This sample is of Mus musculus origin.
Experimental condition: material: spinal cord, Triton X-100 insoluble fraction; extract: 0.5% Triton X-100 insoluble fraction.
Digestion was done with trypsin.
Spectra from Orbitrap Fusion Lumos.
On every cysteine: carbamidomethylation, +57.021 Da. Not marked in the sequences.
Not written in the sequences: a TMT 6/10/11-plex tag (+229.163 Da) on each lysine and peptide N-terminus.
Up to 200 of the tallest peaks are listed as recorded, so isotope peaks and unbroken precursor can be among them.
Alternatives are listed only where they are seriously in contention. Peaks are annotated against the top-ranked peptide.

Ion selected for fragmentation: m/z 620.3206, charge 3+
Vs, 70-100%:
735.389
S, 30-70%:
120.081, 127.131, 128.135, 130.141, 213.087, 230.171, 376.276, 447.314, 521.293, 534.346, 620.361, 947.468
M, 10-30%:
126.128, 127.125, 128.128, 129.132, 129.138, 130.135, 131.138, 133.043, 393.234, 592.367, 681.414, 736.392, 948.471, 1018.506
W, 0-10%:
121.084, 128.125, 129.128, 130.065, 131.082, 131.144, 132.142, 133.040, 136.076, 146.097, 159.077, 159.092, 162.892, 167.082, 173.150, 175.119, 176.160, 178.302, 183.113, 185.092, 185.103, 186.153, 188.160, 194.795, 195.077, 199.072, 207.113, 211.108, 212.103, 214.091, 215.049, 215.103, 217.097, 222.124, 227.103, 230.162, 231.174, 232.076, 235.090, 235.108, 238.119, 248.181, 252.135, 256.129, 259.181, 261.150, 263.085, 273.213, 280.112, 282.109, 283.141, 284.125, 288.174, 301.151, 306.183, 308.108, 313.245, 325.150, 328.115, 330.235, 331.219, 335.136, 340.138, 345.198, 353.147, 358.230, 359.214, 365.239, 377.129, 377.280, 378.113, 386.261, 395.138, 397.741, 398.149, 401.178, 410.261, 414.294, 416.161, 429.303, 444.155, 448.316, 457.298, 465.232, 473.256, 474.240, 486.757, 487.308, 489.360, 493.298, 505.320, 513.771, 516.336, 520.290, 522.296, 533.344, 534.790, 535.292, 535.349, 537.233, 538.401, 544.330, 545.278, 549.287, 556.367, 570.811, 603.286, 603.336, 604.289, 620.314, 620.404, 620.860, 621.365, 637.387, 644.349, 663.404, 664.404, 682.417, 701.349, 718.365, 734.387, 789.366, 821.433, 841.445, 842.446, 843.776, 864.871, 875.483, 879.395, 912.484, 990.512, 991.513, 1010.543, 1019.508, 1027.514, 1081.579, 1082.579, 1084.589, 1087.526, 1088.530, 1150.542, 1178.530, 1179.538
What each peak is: 735.389: b_4+ | 534.346: y_3+ | 376.276: y_1+ | 521.293: b_2+ | 120.081: immonium F | 230.171: cleaved tag | 947.468: b_6+ | 447.314: y_2+ | 213.087: int. DP | 130.141: reporter | 127.131: reporter | 128.135: reporter | 129.132: reporter | 131.138: reporter | 130.135: reporter | 129.138: reporter | 681.414: y_4+ | 128.128: reporter | 127.125: reporter | 736.392: b_4+ isotope | 133.043: immonium C(cam) | 126.128: reporter | 393.234: b_1+ | 1018.506: b_7+ | 592.367: a_3+ | 948.471: b_6+ isotope | 284.125: int. PDA | 136.076: immonium Y | 493.298: a_2+ | 535.349: y_3+ isotope | 663.404: y_4-H2O+ | 841.445: y_5+ | 280.112: int. CF-CO | 682.417: y_4+ isotope | 377.280: y_1+ isotope | 522.296: b_2+ isotope | 185.092: int. DP-CO | 328.115: int. DPD | 448.316: y_2+ isotope | 365.239: a_1+ | 121.084: immonium F isotope | 207.113: int. FS-CO | 516.336: y_3-H2O+ | 215.103: int. VD | 231.174: cleaved tag isotope | 1150.542: a_8+ | 1019.508: b_7+ isotope | 912.484: y_6+ | 217.097: int. FS-H2O | 429.303: y_2-H2O+ | 214.091: int. DP isotope | 377.129: int. CFS-H2O | 395.138: int. CFS | 990.512: a_7+ | 603.336: b_3-NH3+ | 1179.538: b_8+ isotope | 718.365: b_4-NH3+ | 128.125: reporter | 129.128: reporter | 308.108: int. CF | 235.108: int. FS | 232.076: int. AC | 1178.530: b_8+ | 131.082: int. SA-CO | 1027.514: y_7+ | 991.513: a_7+ isotope | 159.077: int. SA | 131.144: reporter | 444.155: int. PDAC | 664.404: y_4-H2O+ isotope | 132.142: reporter isotope | 842.446: y_5+ isotope
Possible sequences:
  YQVDPDACFSAK [confident]
Chemical formula: C77[13C]8H129N17[15N]2O25S
Error: +3.4 ppm
Explained intensity: 81%
Bond coverage: 10 of 11
Protein: Non-selective voltage-gated ion channel VDAC1 (Vdac1, Q60932)